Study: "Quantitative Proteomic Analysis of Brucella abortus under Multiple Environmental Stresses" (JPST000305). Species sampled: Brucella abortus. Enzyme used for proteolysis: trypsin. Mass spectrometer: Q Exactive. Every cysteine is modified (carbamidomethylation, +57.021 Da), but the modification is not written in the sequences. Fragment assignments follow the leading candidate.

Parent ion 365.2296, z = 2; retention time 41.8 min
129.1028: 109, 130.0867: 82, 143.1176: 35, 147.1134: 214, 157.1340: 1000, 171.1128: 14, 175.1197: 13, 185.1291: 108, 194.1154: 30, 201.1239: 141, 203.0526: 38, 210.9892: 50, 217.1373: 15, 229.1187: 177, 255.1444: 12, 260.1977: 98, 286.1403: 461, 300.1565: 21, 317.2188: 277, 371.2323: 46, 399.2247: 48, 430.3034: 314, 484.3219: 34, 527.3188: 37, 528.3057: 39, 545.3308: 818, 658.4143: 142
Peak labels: [(147.11, "y1+"), (260.20, "y2+"), (317.22, "y3+"), (430.30, "y4+"), (545.33, "y5+"), (658.41, "y6+"), (185.13, "b2+"), (300.16, "b3+"), (129.10, "y1-H2O+"), (130.09, "y1-NH3+"), (527.32, "y5-H2O+"), (528.31, "y5-NH3+"), (157.13, "a2+"), (143.12, "internal LG-CO"), (171.11, "internal LG"), (201.12, "internal ID-CO"), (229.12, "internal ID"), (286.14, "internal DLG"), (399.22, "internal IDLG")]
Ranked matches: {"AIDLGLK": "99%"}
Elemental formula: C33H60N8O10; Theoretical neutral mass: 728.4432 Da; Precursor mass error: +1.9 ppm; Intensity explained: 95%; Bond coverage: 6 of 6; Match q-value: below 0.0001; From protein: Dipeptide epimerase (BruAb1_1023, Q57DB1); Protein positions: 262-268; Taxon: Brucella abortus; Precursor neutral mass: 728.445 Da; Order taken from the database: none